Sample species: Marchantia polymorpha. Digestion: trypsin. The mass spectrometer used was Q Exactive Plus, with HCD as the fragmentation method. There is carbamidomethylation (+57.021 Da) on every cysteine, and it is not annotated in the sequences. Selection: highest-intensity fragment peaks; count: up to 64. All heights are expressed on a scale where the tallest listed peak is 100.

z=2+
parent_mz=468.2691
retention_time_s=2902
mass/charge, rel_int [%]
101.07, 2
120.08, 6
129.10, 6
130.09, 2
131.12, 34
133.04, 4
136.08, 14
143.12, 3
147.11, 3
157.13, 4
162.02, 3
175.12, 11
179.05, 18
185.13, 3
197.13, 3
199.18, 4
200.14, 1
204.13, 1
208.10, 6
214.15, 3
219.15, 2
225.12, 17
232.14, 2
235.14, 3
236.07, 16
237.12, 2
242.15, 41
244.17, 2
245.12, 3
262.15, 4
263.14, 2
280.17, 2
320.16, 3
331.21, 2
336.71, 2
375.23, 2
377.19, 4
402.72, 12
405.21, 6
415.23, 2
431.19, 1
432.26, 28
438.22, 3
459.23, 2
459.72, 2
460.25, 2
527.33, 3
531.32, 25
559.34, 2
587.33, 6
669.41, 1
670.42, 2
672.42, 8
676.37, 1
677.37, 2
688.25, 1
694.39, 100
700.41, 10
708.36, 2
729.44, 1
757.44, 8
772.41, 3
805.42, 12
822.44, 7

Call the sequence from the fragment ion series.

Charge 2+ and m/z 468.2691 put the neutral mass of the precursor at 934.524 Da.

y ions: C-terminus first, starting mass water plus a proton (19.018):
y1 175.12: +156.10 = R
y2 262.15: +87.03 = S
y3 375.23: +113.08 = L/I
y4 432.26: +57.03 = G
y5 531.32: +99.06 = V
y6 694.39: +163.07 = Y
y7 822.44: +128.05 = Q
Spacing between the final y ion and MH+: 113.09 = L/I

Beginning at a proton (1.007), read the b ions from the N-terminus:
b2 242.15: +241.14 = possibly L/I + Q (order not shown)
b3 405.21: +163.06 = Y

LQYVGISR matches; calculated mass 934.524 Da. The mass differences alone cannot distinguish L from I.

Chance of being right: 0.99
Matched peaks: 101.07: immonium Q, 136.08: immonium Y, 175.12: y1, 214.15: a2, 225.12: b2-NH3, 235.14: int YV-CO, 242.15: b2, 245.12: y2-NH3, 262.15: y2, 263.14: int YV, 320.16: int YVG, 375.23: y3, 402.72: y7-H2O 2+, 405.21: b3, 415.23: y4-NH3, 432.26: y4, 531.32: y5, 676.37: y6-H2O, 677.37: y6-NH3, 694.39: y6, 805.42: y7-NH3, 822.44: y7